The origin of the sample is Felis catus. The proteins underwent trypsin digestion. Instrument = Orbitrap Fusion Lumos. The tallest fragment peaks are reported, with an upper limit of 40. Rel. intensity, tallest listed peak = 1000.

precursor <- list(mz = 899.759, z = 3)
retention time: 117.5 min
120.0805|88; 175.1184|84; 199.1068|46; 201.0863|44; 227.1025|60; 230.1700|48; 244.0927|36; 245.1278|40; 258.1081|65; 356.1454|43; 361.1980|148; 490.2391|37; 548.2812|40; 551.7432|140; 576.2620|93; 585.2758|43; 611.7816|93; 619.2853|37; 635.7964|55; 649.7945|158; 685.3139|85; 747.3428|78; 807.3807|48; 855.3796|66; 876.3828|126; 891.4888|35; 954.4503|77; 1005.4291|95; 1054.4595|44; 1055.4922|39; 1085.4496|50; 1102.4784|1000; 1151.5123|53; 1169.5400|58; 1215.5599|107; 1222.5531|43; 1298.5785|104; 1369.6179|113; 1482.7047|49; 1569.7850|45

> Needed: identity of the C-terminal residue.
R = arginine.

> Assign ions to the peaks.
120.0805  imm F
175.1184  y1
199.1068  int PE-28
201.0863  int EA
227.1025  int PE
244.0927  int GGE
245.1278  b2
258.1081  int EQ
356.1454  int PEE
361.1980  y2
490.2391  y3
548.2812  int PALEH
551.7432  y8^2
576.2620  b11-18^2
585.2758  b11^2
619.2853  y4
649.7945  b12^2
685.3139  b13^2
747.3428  y5
855.3796  b7
876.3828  y6
954.4503  b8
1005.4291  y7
1055.4922  b9
1085.4496  y8-17
1102.4784  y8
1169.5400  b11
1215.5599  y9
1298.5785  b12
1369.6179  b13
1482.7047  b14

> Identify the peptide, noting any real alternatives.
FPALEHC(+57.02)VTGGEALLPEEQEEWR
Conf.: high, 99%
Competing matches: -

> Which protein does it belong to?
medium-chain acyl-CoA ligase (ACSM1, A0ABI7Z394), residues 334 to 356.